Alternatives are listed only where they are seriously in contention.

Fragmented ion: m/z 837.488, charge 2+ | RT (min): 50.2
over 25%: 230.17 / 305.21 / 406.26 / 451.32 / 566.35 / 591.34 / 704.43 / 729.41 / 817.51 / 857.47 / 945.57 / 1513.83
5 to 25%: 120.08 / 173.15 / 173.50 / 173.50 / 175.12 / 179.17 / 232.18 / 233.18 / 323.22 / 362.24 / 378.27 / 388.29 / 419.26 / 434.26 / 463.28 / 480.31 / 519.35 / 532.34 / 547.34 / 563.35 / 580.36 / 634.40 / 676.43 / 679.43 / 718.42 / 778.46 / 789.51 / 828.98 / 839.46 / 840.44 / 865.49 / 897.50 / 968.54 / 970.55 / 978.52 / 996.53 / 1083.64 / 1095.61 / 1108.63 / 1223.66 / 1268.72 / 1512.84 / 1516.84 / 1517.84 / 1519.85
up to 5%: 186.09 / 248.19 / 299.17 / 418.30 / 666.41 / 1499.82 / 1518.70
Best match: (tmtpro)-TGQLIQYDK(tmtpro)
Conf.: very strong
Competing matches: none in contention
Theoretical neutral mass: 1672.9645 Da
Bond coverage: 8 of 8
Order not fixed by the main ion series: none
Fragment ions:
  186.09 int. GQ
  299.17 int. GQL
  305.21 tag ion
  378.27 a1+
  406.26 b1+
  451.32 y1+
  463.28 b2+
  563.35 a3+
  566.35 y2+
  591.34 b3+
  676.43 a4+
  704.43 b4+
  729.41 y3+
  789.51 a5+
  817.51 b5+
  828.98 precursor-NH3++
  839.46 y4-H2O+
  840.44 y4-NH3+
  857.47 y4+
  945.57 b6+
  970.55 y5+
  1083.64 y6+
  1108.63 b7+
  1223.66 b8+
  1268.72 y8+

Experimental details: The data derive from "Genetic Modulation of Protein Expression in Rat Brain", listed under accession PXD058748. Taxon: Rattus norvegicus. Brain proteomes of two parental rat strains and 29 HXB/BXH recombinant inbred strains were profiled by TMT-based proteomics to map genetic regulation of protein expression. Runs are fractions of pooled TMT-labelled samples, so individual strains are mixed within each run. Recorded for this sample: material: whole brain. The protease here was trypsin. MS/MS on Orbitrap Fusion, fragmentation by HCD.